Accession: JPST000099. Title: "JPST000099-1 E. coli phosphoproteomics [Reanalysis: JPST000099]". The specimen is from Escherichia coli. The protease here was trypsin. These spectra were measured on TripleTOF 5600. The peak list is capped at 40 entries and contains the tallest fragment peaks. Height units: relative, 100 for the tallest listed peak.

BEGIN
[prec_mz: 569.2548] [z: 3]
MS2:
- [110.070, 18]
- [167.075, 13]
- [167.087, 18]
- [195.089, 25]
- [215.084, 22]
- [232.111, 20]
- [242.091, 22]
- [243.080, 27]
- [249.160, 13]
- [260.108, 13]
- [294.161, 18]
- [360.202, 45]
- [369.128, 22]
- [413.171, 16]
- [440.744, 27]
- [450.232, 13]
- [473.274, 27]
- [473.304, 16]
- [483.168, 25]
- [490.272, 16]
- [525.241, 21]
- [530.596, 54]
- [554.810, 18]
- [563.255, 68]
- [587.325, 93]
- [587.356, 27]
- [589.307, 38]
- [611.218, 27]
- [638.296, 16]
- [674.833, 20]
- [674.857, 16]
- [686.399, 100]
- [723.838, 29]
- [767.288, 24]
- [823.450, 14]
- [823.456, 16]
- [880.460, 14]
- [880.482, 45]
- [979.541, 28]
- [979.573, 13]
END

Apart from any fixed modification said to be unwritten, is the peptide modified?
Yes, the peptide is modified: phosphorylation on S5.

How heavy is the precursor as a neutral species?
Applying (m/z − 1.00728) × 3 yields 1704.743 Da.

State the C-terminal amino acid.
That is arginine (R).

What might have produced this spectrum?
QMGNS[Phospho]EVGHVNLGAGR (0.99)

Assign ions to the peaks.
360.20 is y4 | 473.27 is y5 | 587.33 is y6 | 294.16 is y6²⁺ | 686.40 is y7 | 823.46 is y8 | 880.48 is y9 | 440.74 is y9²⁺ | 979.54 is y10 | 490.27 is y10²⁺ | 638.30 is y12²⁺ | 723.84 is y14²⁺ | 260.11 is b2 | 589.31 is y12-H3PO4²⁺ | 674.83 is y14-H3PO4²⁺ | 242.09 is b2-H2O | 243.08 is b2-NH3 | 232.11 is a2 | 563.26 is precursor-H2O³⁺ | 195.09 is int. GH | 110.07 is immonium H

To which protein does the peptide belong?
2,3-bisphosphoglycerate-independent phosphoglycerate mutase (gpmI, Q8XDE9), residues 60 to 75.

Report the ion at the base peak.
The ion y7 gives the peak at m/z 686.399; it corresponds to the last 7 residues (VNLGAGR), charge 1+.

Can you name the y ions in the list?
y4, y5, y6, y7, y8, y9, y10, y12 and y14.

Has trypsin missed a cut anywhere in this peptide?
None were missed.